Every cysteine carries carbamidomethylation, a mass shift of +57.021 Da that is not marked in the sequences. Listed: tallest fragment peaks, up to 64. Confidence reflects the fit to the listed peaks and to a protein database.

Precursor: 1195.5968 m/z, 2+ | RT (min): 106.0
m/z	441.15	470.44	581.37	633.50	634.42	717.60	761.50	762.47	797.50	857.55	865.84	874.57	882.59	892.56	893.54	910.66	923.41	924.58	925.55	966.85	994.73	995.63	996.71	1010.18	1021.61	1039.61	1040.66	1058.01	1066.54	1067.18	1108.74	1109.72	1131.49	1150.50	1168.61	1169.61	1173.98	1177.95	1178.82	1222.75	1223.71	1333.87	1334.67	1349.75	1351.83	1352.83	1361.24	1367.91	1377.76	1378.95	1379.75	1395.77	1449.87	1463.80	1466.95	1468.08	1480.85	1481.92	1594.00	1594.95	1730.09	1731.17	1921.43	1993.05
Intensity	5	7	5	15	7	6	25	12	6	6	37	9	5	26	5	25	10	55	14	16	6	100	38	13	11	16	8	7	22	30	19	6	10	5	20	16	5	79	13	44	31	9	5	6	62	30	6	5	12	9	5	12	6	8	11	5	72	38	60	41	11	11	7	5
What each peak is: 470.44 (y4), 633.50 (y5), 761.50 (y6), 924.58 (y7), 995.63 (y8), 1108.74 (y9), 1222.75 (y10), 1351.83 (y11), 1480.85 (y12), 1594.00 (y13), 1730.09 (y14), 865.84 (y14(2+)), 923.41 (y15(2+)), 966.85 (y16(2+)), 1010.18 (y17(2+)), 1066.54 (y18(2+)), 1131.49 (y19(2+)), 797.50 (b7), 910.66 (b8), 1039.61 (b9), 1168.61 (b10), 1395.77 (b12), 1466.95 (b13), 1333.87 (y11-H2O), 1463.80 (y12-NH3), 892.56 (b8-H2O), 1021.61 (b9-H2O), 1150.50 (b10-H2O), 1377.76 (b12-H2O), 1449.87 (b13-NH3), 882.59 (a8), 1367.91 (a12), 634.42 (y5 isotope), 762.47 (y6 isotope), 925.55 (y7 isotope), 996.71 (y8 isotope), 1040.66 (b9 isotope), 1109.72 (y9 isotope), 1169.61 (b10 isotope), 1223.71 (y10 isotope), 1352.83 (y11 isotope), 1378.95 (b12-H2O isotope), 1468.08 (b13 isotope), 1481.92 (y12 isotope), 1594.95 (y13 isotope), 1731.17 (y14 isotope)
ID: EELSSDK[Label:13C(6)15N(2)]LEENIAYQYATIR[Label:13C(6)15N(4)] - 99%
Modified residues: a heavy SILAC label on K7 and a heavy SILAC label on R20
Intensity explained: 83%
Bonds covered: 16 of 19
Organism: Staphylococcus aureus
Neutral mass: 2389.179 Da

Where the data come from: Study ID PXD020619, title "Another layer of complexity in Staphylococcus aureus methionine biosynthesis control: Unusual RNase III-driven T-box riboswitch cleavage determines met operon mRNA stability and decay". Species sampled: Staphylococcus aureus subsp. aureus str. Newman. Proteolysis: trypsin. The fragments were produced by CID. MS2 resolution: low (0.5 m/z tolerance).